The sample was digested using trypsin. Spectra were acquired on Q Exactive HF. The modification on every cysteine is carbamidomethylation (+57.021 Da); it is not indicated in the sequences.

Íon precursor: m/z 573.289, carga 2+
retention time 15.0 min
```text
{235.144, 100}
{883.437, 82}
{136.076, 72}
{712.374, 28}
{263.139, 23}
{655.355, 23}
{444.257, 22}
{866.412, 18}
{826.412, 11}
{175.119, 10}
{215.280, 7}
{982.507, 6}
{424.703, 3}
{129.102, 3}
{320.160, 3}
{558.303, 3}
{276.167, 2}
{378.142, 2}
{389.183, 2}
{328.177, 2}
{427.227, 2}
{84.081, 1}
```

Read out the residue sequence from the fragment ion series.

At charge 2+, a precursor m/z of 573.289 gives a neutral mass of 1144.563 Da.

y ladder as read from the C-terminus, with water plus a proton (19.018) as the base:
y1 175.119: +156.101 = R
y2 276.167: +101.048 = T
y4 444.257: +168.090 = a gap that fits A + P (order open)
y5 558.303: +114.046 = N
y6 655.355: +97.052 = P
y7 712.374: +57.019 = G
y8 826.412: +114.038 = N
y9 883.437: +57.025 = G
y10 982.507: +99.070 = V
MH+ exceeds the last y ion by 163.06, corresponding to Y

The b series goes from the N-terminus, and its starting value is a proton (1.007):
b2 263.139: +262.132 = a gap that fits V + Y (order open)
b3 320.160: +57.021 = G

These singly charged ions give only part of the sequence: YVGNGPN<168.090>TR.

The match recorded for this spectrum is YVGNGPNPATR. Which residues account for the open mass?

The gap of 168.090 is PA, calculated 168.090.
Its calculated mass is 1144.563 Da, and the precursor gives 1144.563.

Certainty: 99%
Identified fragments: Imm-Y (136.076); y1 (175.119); a2 (235.144); b2 (263.139); y2 (276.167); b3 (320.160); y6^2 (328.177); y4-NH3 (427.227); y4 (444.257); y5 (558.303); y6 (655.355); y7 (712.374); y8 (826.412); y9-NH3 (866.412); y9 (883.437); y10 (982.507)